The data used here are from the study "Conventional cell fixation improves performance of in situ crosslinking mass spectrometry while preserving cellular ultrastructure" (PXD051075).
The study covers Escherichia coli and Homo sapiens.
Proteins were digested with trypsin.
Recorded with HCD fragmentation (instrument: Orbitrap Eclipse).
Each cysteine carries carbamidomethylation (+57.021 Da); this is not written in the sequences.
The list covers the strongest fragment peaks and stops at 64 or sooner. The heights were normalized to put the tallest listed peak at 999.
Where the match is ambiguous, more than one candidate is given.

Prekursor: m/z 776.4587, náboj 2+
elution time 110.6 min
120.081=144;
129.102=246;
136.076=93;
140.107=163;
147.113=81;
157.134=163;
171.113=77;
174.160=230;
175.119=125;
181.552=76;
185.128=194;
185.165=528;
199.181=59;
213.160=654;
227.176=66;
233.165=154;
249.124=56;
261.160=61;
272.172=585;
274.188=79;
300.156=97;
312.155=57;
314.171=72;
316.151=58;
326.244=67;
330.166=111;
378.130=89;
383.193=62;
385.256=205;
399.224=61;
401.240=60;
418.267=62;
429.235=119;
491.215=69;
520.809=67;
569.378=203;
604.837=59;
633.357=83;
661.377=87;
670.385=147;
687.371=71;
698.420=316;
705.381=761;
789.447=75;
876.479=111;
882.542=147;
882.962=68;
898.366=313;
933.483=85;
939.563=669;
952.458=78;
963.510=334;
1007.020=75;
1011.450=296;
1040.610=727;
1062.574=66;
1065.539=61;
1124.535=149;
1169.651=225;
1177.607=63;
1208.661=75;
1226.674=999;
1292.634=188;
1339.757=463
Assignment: VLLGETGK[Propionyl]EK[Propionyl]LPR
How sure: very likely
Alternatives: n/a
Molecular formula: C70H122N18O21 | Precursor error: -0.2 ppm | Bonds covered: 11 of 12 | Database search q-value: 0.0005 | From protein: Small ribosomal subunit protein uS17 (RPS11, P62280) | Position in protein: 23-35 | Taxon: Homo sapiens
Fragment matches: 171.11 (internal LG), 175.12 (y1), 185.17 (a2), 199.18 (internal LL-CO), 213.16 (b2), 227.18 (internal LL), 272.17 (y2), 300.16 (internal LGE), 314.17 (internal K[Propionyl]E), 326.24 (b3), 385.26 (y3), 520.81 (y8²⁺), 569.38 (y4), 604.84 (y10-H2O²⁺), 661.38 (y11-H2O²⁺), 698.42 (y5), 882.54 (y6), 939.56 (y7), 1040.61 (y8), 1169.65 (y9), 1208.66 (y10-H2O), 1226.67 (y10), 1339.76 (y11)